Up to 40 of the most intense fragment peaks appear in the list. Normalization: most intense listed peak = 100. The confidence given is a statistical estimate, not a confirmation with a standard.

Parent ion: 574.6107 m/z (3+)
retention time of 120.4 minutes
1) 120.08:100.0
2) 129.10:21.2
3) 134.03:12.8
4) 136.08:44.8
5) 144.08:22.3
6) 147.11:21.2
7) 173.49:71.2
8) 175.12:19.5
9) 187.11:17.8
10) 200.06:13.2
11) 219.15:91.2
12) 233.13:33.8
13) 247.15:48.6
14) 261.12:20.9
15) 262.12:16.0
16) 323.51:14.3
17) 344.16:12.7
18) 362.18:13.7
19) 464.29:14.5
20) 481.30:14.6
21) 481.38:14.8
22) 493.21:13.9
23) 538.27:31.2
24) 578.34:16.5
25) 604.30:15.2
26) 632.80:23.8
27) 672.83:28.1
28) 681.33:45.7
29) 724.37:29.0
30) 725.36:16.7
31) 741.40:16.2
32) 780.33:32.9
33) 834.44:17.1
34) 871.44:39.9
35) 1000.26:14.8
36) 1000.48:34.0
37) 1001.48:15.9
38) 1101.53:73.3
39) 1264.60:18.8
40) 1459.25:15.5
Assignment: VFNPYTEFK[+58.0055]EFSR (confidence 75%)
Neutral mass: 1720.810 Da
Annotation:
175.12 → y1
538.27 → y4
724.37 → y5
871.44 → y6
1000.48 → y7
1101.53 → y8
1264.60 → y9
632.80 → y9²⁺
681.33 → y10²⁺
247.15 → b2
261.12 → y4-NH3²⁺
344.16 → b3-NH3
219.15 → a2
262.12 → FN internal
120.08 → F immonium
136.08 → Y immonium

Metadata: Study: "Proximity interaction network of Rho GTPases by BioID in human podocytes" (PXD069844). The sample derives from Homo sapiens. Sample conditions: material: immortalized podocytes, streptavidin pulldown; treatment: BioID bait Cdc42; genotype: wild type. The protease used was trypsin. Spectra from Orbitrap Fusion.